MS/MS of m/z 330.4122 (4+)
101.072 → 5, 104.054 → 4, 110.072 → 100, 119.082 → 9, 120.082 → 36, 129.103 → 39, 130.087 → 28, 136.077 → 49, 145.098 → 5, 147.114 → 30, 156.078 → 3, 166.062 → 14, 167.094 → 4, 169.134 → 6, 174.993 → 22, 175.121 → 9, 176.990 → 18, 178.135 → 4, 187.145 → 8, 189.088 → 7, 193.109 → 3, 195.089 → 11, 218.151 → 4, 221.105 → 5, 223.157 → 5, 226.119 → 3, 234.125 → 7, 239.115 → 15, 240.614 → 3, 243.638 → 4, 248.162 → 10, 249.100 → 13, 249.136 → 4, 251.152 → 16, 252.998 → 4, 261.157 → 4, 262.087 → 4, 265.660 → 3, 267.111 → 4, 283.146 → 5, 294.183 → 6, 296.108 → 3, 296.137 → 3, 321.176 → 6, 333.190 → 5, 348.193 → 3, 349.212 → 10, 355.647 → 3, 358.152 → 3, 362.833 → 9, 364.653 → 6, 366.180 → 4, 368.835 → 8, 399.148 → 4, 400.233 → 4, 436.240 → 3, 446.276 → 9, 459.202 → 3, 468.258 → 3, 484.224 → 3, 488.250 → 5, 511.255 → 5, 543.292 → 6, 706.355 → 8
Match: TIHTC[+57.0215]YGHTTK (prob. 99%)
PTMs: carbamidomethylation on C5 | Precursor error: +4.6 ppm | Matched intensity: 58% | Bond coverage: 8 of 10 | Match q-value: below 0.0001 | Taxon: Candida albicans | Neutral mass: 1317.620 Da | Residues whose order the peaks leave open: T1-I2, T4-C5
Marked peaks: 110.072 [imm H]; 129.103 [y1-H2O]; 130.087 [y1-NH3]; 136.077 [imm Y]; 147.114 [y1]; 167.094 [int. GH-CO]; 187.145 [a2]; 195.089 [int. GH]; 221.105 [int. HT-H2O]; 223.157 [int. IH-CO]; 239.115 [int. HT]; 243.638 [y4^2]; 248.162 [y2]; 251.152 [int. IH]; 262.087 [int. TC[+57.0215]]; 296.137 [int. GHT]; 349.212 [y3]; 358.152 [int. YGH]; 368.835 [y9^3]; 399.148 [int. HTC[+57.0215]]; 459.202 [int. YGHT]; 468.258 [y4-H2O]; 484.224 [y8^2]; 543.292 [y5]; 706.355 [y6]

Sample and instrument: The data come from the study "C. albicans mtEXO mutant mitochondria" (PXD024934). The sample was taken from Candida albicans. The protease here was trypsin. MS2 spectra: HCD, acquired on LTQ Orbitrap Elite.